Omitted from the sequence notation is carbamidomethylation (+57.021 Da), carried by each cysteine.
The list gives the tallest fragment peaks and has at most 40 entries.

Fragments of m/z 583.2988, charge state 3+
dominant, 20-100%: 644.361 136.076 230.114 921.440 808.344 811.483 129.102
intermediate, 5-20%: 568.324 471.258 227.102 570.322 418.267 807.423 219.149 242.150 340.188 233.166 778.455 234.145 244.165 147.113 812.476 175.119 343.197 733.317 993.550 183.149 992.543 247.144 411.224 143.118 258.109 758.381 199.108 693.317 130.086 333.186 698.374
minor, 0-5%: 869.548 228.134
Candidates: {"TQIQVQENYPELASK": 0.99}
Chemical formula: C76H122N20O27
Precursor mass error: -2.4 ppm
Backbone bonds with an ion: 10 of 14
Source protein: TOM70 protein (SMACR_07824, A0A8S8ZQ78)
Residues: 599-613
Explained peaks:
- y1-H2O, 129.102
- y1-NH3, 130.086
- Y immonium, 136.076
- y1, 147.113
- int(PE-CO), 199.108
- int(PE), 227.102
- int(QV), 228.134
- b2, 230.114
- y2, 234.145
- int(QI), 242.150
- int(QE), 258.109
- int(PEL), 340.188
- b3, 343.197
- int(PELA), 411.224
- y4, 418.267
- b4, 471.258
- b5, 570.322
- y6, 644.361
- b6, 698.374
- y7, 807.423

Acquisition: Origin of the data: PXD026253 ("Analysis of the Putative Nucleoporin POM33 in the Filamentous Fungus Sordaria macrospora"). The sample derives from Sordaria macrospora. Sample details: material: mycelium; medium: biomalt maize medium (BMM), liquid; time: 3 days growth; extract: anti-TagRFP-T pulldown, in-gel tryptic digest. Digestion was done with trypsin. Instrument: Q Exactive HF. Multiply charged fragments may be listed at their singly charged m/z, since the data were charge-deconvoluted.